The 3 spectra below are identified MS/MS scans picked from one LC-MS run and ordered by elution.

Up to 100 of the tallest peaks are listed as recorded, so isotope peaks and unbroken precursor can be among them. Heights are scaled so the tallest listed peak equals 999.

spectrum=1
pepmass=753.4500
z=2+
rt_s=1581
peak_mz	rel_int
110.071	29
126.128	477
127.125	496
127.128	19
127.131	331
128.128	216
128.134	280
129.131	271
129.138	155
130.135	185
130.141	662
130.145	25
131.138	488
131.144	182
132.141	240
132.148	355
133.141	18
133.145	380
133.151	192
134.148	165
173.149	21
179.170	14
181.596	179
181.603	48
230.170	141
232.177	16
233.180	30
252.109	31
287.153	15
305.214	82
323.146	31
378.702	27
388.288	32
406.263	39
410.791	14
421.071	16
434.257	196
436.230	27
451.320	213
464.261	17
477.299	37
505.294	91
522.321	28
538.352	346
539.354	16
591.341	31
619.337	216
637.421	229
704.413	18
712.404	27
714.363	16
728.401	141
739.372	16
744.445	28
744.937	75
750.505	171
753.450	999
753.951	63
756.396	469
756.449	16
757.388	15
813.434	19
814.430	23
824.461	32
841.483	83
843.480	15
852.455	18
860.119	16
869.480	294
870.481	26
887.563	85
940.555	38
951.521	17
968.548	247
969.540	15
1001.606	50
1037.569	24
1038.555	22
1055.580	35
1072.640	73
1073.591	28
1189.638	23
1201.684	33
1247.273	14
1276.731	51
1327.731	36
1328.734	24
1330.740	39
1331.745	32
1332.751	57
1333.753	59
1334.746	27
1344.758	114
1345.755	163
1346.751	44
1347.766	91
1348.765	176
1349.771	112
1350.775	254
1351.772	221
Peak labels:
451.320: y1 +K(tmtpro)
538.352: y2 +S
637.421: y3 +V
750.505: y4 +L
887.563: y5 +H
1001.606: y6 +N
1072.640: y7 +A
434.257: b1 +(tmtpro)-E
505.294: b2 +A
619.337: b3 +N
756.396: b4 +H
378.702: b4^2
869.480: b5 +L
968.548: b6 +V
1055.580: b7 +S
739.372: b4-NH3
852.455: b5-NH3
951.521: b6-NH3
1037.569: b7-H2O
1038.555: b7-NH3
406.263: a1
477.299: a2
591.341: a3
728.401: a4
841.483: a5
940.555: a6
744.445: parent-H2O^2
744.937: parent-NH3^2
753.450: parent^2
252.109: NH internal
323.146: ANH internal
436.230: ANHL internal
464.261: NHLV internal
110.071: immonium H
305.214: intact tag
126.128: reporter
127.125: reporter
127.128: reporter
127.131: reporter
128.128: reporter
128.134: reporter
129.131: reporter
129.138: reporter
130.135: reporter
130.141: reporter
130.145: reporter
131.138: reporter
131.144: reporter
132.141: reporter
132.148: reporter
133.141: reporter
133.145: reporter
133.151: reporter
134.148: reporter
539.354: y2 13C
753.951: parent^2 13C
757.388: b4 13C
870.481: b5 13C
969.540: b6 13C
Candidate sequences:
- (tmtpro)-EANHLVSK(tmtpro) | 99%
Residues whose order the peaks leave open: none

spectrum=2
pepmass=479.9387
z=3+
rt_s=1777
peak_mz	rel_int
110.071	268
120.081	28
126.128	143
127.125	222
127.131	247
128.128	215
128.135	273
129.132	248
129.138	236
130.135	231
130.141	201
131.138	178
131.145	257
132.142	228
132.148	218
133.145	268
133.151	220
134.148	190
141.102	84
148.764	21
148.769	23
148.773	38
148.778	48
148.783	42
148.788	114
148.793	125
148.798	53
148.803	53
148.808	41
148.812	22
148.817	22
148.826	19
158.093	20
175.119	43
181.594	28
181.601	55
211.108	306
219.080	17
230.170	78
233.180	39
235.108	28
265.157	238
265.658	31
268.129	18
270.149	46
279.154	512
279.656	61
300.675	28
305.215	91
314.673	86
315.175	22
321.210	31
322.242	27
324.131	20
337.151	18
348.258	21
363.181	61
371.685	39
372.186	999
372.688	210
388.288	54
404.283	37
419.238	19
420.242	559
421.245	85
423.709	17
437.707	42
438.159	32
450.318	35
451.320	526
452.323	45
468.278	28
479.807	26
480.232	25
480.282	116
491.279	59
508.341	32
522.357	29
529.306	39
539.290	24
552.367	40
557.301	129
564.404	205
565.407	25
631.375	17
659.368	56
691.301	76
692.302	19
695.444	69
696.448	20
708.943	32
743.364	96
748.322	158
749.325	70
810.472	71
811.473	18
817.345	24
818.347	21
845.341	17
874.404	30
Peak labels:
451.320: y1 +K(tmtpro)
564.404: y2 +L
695.444: y3 +M
810.472: y4 +D
420.242: b1 +(tmtpro)-D
557.301: b2 +H
279.154: b2^2
314.673: b3^2 +A
743.364: b4 +D
372.186: b4^2
874.404: b5 +M
437.707: b5^2
539.290: b2-H2O
270.149: b2-H2O^2
363.181: b4-H2O^2
529.306: a2
324.131: HAD internal
110.071: immonium H
305.215: intact tag
126.128: reporter
127.125: reporter
127.131: reporter
128.128: reporter
128.135: reporter
129.132: reporter
129.138: reporter
130.135: reporter
130.141: reporter
131.138: reporter
131.145: reporter
132.142: reporter
132.148: reporter
133.145: reporter
133.151: reporter
134.148: reporter
279.656: b2^2 13C
315.175: b3^2 13C
372.688: b4^2 13C
421.245: b1 13C
452.323: y1 13C
565.407: y2 13C
696.448: y3 13C
811.473: y4 13C
Candidate sequences:
- (tmtpro)-DHADMLK(tmtpro) | 99%
Residues whose order the peaks leave open: none

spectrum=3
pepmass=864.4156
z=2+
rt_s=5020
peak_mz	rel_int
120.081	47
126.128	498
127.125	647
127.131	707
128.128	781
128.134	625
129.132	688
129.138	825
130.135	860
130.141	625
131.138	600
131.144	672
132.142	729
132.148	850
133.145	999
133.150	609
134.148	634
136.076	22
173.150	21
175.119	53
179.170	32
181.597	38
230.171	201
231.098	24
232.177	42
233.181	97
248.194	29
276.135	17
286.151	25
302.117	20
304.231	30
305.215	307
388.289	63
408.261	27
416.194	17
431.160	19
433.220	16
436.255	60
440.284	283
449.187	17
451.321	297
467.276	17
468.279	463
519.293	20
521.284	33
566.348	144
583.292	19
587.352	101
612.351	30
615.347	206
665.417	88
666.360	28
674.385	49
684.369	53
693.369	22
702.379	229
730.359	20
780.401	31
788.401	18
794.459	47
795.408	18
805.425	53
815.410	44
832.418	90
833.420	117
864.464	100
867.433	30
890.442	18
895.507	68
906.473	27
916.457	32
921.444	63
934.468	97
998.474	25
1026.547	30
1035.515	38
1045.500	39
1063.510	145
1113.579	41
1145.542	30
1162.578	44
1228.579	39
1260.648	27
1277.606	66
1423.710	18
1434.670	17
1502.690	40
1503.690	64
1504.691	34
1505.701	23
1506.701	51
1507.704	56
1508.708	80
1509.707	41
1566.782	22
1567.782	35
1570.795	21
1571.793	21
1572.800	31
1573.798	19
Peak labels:
175.119: y1 +R
521.284: y4 +AFQ
693.369: y6 +AT
780.401: y7 +S
867.433: y8 +S
998.474: y9 +M
1145.542: y10 +F
436.255: b1 +(tmtpro)-M
583.292: b2 +M(ox)
730.359: b3 +F
286.151: y2-NH3
433.220: y3-NH3
1228.579: y11-CH4SO
519.293: b2-CH4SO
666.360: b3-CH4SO
408.261: a1
832.418: parent-CH4SO^2
120.081: immonium F
305.215: intact tag
126.128: reporter
127.125: reporter
127.131: reporter
128.128: reporter
128.134: reporter
129.132: reporter
129.138: reporter
130.135: reporter
130.141: reporter
131.138: reporter
131.144: reporter
132.142: reporter
132.148: reporter
133.145: reporter
133.150: reporter
134.148: reporter
Candidate sequences:
- (tmtpro)-MM(ox)FMSSATAFQR | 85%
- other | 15%
Residues whose order the peaks leave open: A7-T8, A9-Q11
Apparently also in the isolation window: (tmtpro)-YFSMTEVDK(tmtpro) (2+, m/z 864.46): y1 451.321, y2 566.348, b2 615.347, y3 665.417, b3 702.379, y4 794.459, b4 833.420, y5 895.507, b5 934.468, y6 1026.547, b6 1063.510, y7 1113.579, b7 1162.578, y8 1260.648, b8 1277.606

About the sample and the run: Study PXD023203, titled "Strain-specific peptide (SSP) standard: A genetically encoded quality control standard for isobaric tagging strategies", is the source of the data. Species sampled: Mus musculus. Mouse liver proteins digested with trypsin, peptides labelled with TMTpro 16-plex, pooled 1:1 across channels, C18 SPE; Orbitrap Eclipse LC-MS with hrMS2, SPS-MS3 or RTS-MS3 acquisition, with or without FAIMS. Sample details: material: liver; mixed channels: liver from 8 mouse strains (129S1/SvImJ, A/J, C57BL/6J, CAST/EiJ, NOD/ShiLtJ, NZO/HlLtJ, PWK/PhJ, WSB/EiJ). Proteolysis was carried out with trypsin. Measured on Orbitrap Eclipse (HCD).